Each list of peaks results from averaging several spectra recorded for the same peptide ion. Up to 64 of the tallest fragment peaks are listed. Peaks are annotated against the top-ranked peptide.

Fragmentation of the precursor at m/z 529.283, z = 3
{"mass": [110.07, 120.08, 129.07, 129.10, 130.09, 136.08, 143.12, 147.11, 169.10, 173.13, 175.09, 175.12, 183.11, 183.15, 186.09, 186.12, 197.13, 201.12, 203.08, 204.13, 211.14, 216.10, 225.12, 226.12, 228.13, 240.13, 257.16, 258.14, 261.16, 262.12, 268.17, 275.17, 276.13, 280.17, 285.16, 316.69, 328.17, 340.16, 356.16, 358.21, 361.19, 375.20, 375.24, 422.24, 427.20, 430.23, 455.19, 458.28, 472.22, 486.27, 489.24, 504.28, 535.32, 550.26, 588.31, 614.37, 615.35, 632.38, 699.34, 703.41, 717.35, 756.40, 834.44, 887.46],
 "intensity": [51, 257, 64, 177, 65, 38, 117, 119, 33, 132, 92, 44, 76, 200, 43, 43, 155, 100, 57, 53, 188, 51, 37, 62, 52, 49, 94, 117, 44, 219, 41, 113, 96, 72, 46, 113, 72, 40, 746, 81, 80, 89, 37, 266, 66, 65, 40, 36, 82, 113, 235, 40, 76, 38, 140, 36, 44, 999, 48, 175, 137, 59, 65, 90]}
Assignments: y1 at 147.11 | y2 at 204.13 | y4 at 375.20 | y6 at 588.31 | y7 at 717.35 | y9 at 887.46 | b2 at 262.12 | b3 at 361.19 | b4 at 489.24 | b7 at 756.40 | y1-18 at 129.10 | y1-17 at 130.09 | y2-18 at 186.12 | y7-18 at 699.34 | b4-17 at 472.22 | int PLG at 268.17 | immonium F at 120.08
Peptide call: FNVQPLGIEVNGNGK
Match confidence: very high, 99%
Competing matches: none close
Bond coverage: 10 of 14; Protein's organism: Escherichia coli

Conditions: Derived from Escherichia coli. Fragmented using HCD.